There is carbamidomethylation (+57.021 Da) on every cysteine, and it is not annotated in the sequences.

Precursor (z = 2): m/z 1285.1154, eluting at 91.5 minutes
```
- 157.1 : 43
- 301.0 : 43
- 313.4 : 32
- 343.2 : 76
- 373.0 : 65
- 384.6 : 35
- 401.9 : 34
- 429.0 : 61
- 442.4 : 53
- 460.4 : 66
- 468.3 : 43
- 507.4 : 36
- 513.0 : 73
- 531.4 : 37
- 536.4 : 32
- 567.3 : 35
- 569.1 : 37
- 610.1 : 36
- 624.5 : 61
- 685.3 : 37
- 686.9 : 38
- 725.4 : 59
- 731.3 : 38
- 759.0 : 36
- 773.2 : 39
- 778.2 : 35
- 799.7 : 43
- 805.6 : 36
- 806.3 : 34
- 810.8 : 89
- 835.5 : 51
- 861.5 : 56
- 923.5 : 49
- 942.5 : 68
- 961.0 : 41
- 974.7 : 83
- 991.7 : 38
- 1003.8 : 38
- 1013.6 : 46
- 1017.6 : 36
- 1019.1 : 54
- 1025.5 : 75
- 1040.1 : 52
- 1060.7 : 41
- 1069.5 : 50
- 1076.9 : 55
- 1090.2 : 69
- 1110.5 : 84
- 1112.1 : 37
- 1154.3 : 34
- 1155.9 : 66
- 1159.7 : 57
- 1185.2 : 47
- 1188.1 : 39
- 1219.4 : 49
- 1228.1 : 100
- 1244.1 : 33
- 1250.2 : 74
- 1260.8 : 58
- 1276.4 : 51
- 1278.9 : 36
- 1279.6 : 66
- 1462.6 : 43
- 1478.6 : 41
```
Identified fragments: y9 at 974.7 | b3 at 343.2 | y4 at 460.4 | y12 at 1260.8 | y11 at 1159.7 | y8 at 861.5 | b4 at 442.4 | prec-18^2+ at 1276.4 | y5 at 531.4
Best hit: DLNVAQCGYCQTGQIMQAASLLK
Estimated confidence: good, 90%
Other contenders: none
Modifications: only the fixed ones | Formula: C107H177N31O36S3 | Error: +1.1 ppm | Explained intensity: 17% | Backbone bonds with an ion: 8 of 22 | Observed mass: 2568.216 Da | Residues the ladder does not order: D1-N3, A5-Q11, G13-Q14, M16-A18, S20-K23

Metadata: Sample origin: Methylorubrum extorquens PA1. Conditions of this sample: strain: PA1; material: bacterial cells; setting: in planta (Arabidopsis thaliana phyllosphere). Digestion protease: trypsin. MS2 spectra: HCD, acquired on Orbitrap Fusion. The fragment scans are low resolution (about ±0.5 m/z).